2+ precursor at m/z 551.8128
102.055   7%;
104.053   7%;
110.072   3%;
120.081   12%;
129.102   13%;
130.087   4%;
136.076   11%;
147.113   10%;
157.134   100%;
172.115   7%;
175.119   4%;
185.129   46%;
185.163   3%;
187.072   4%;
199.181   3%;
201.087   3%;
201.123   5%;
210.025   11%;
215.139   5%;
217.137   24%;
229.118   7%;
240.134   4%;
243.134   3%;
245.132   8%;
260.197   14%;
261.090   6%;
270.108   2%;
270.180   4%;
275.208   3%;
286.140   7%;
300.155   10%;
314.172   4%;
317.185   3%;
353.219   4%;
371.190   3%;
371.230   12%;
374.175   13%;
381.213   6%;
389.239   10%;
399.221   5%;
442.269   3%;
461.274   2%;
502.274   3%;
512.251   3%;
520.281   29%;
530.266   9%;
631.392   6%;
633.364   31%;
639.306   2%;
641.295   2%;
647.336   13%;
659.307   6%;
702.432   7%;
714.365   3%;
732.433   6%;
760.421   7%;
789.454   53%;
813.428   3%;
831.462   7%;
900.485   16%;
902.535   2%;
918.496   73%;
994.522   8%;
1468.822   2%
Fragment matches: 157.134 a2, 918.496 y8, 789.454 y7, 185.129 b2, 633.364 y5, 520.281 y4, 217.137 internal IM-CO, 900.485 y8-H2O, 260.197 y2, 374.175 internal IME, 129.102 y1-H2O, 371.230 y3-H2O, 147.113 y1, 389.239 y3, 300.155 internal LEG, 245.132 internal IM, 104.053 imm M, 286.140 internal EGV, 102.055 imm E, 732.433 y6, 261.090 internal ME, 215.139 internal LE-CO, 399.221 internal LEGV, 270.180 internal GVI, 187.072 internal EG, 314.172 b3, 130.087 y1-NH3, 243.134 internal LE, 502.274 y4-H2O, 317.185 y5++, 371.190 b4
Peptide call: ALEGVIMELK
Probability correct: 99%
Share of listed intensity explained: 75%; Protein's organism: Acanthamoeba castellanii; Observed mass: 1101.611 Da; Residues whose order the peaks leave open: A1-L2

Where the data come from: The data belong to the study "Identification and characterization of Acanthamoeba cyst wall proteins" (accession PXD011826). The sample analysed here came from Acanthamoeba castellanii str. Neff. Conditions of this sample: strain: Neff; material: purified mature cyst walls. The proteins were cleaved with trypsin.